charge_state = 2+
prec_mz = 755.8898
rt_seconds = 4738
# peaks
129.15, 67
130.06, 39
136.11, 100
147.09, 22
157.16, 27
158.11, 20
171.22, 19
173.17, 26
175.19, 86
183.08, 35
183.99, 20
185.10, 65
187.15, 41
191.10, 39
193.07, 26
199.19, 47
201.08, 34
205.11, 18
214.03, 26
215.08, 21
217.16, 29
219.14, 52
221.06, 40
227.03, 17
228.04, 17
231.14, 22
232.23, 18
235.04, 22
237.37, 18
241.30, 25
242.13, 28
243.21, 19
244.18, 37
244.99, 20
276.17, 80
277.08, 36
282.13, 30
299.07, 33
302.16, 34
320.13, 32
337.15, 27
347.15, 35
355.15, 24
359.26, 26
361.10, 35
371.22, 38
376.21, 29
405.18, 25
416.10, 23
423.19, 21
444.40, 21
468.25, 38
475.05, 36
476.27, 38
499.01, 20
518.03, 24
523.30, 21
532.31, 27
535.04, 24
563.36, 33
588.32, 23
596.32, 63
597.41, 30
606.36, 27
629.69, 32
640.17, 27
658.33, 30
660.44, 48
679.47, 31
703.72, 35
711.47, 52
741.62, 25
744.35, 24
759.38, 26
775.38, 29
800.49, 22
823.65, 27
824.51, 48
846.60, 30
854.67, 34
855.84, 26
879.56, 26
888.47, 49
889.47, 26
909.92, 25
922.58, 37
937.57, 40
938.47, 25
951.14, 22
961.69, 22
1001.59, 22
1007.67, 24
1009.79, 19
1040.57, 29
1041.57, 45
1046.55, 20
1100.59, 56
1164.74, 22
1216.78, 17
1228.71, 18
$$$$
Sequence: AFGAYLIDQPLM(ox)R
How sure: secure, 99%
PTMs: oxidation on M12
Matched intensity: 20%
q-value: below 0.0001
Protein's organism: Mycolicibacterium smegmatis
Precursor neutral mass: 1509.765 Da
Residues whose order the peaks leave open: A1-F2, P10-M12
Labelled peaks: [(136.11, "imm Y"), (157.16, "y1-H2O"), (175.19, "y1"), (191.10, "a2"), (219.14, "b2"), (276.17, "b3"), (347.15, "b4"), (532.31, "y4"), (660.44, "y5"), (775.38, "y6"), (888.47, "y7"), (889.47, "y7+i"), (1001.59, "y8"), (1164.74, "y9")]

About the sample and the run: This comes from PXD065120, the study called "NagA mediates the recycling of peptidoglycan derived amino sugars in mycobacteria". Biological source: Mycolicibacterium smegmatis. Sample details: material: whole cells; medium: Middlebrook 7H9; time: mid-exponential phase (OD600 0.8); genotype: nagA deletion mutant. Digestion of the proteins employed trypsin. These spectra were measured on Orbitrap Fusion. MS2 resolution: low (0.5 m/z tolerance).